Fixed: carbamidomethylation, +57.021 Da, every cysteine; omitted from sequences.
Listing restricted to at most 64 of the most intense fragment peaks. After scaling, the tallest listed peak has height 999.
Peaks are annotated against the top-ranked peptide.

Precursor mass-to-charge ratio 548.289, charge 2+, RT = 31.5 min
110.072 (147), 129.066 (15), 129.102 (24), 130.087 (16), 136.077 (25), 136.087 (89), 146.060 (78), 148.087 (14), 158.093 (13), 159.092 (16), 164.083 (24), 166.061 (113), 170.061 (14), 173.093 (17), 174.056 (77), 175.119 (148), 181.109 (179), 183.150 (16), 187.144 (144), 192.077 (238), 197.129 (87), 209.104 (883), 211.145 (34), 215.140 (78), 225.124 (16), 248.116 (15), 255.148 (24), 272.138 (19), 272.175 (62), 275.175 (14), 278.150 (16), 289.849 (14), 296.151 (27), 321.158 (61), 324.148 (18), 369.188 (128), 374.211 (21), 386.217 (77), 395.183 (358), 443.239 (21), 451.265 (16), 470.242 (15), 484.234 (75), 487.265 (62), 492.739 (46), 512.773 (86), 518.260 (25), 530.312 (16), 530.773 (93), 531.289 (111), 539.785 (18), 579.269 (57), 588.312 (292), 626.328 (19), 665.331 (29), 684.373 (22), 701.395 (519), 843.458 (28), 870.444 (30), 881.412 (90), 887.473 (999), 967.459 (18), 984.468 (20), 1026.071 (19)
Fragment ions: 175.119 [y1 +R] | 386.217 [y3 +PN] | 487.265 [y4 +T] | 588.312 [y5 +T] | 701.395 [y6 +I] | 887.473 [y7 +W] | 512.773 [y8(2+) +H] | 209.104 [b2 +AH] | 395.183 [b3 +W] | 158.093 [y1-NH3] | 272.138 [y2-NH3] | 369.188 [y3-NH3] | 470.242 [y4-NH3] | 684.373 [y6-NH3] | 870.444 [y7-NH3] | 181.109 [a2] | 187.144 [int IT-CO] | 197.129 [int IT-H2O] | 215.140 [int IT] | 296.151 [int HW-CO] | 324.148 [int HW] | 110.072 [H immonium] | 159.092 [W immonium]
Proposed peptide: AHWITTPNR
Estimated confidence: 0.99
Modified residues: none
Calculated monoisotopic mass: 1094.5621 Da
Backbone bonds with an ion: 7 of 8
Precursor neutral mass: 1094.563 Da
Order taken from the database: P7-N8

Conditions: Origin (species): Homo sapiens. Precursor fragmentation: HCD.